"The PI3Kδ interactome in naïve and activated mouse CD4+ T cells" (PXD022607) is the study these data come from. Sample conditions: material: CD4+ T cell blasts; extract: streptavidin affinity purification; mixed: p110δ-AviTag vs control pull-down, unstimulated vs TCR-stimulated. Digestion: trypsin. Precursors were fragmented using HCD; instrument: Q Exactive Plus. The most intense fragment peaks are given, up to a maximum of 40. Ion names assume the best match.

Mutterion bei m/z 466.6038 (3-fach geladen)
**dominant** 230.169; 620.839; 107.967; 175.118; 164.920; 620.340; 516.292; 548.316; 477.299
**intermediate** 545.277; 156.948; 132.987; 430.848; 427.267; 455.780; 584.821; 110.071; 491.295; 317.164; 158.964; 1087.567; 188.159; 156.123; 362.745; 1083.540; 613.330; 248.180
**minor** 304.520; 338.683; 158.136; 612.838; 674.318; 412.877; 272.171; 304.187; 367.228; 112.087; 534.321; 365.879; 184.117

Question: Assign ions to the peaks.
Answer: 175.118 -> y1 +R | 545.277 -> y5 | 674.318 -> y6 +E | 516.292 -> y7^2 +K[+229.1629] | 367.228 -> b1 +[+229.1629]-H | 184.117 -> b1^2 | 362.745 -> b2^2 +K[+229.1629] | 427.267 -> b3^2 +E | 455.780 -> b4^2 +G | 491.295 -> b5^2 +A | 548.316 -> b6^2 +N | 110.071 -> imm(H) | 112.087 -> imm(R-17) | 230.169 -> whole tag

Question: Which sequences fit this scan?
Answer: [+229.1629]-HK[+229.1629]EGANQR
Estimated probability: 99%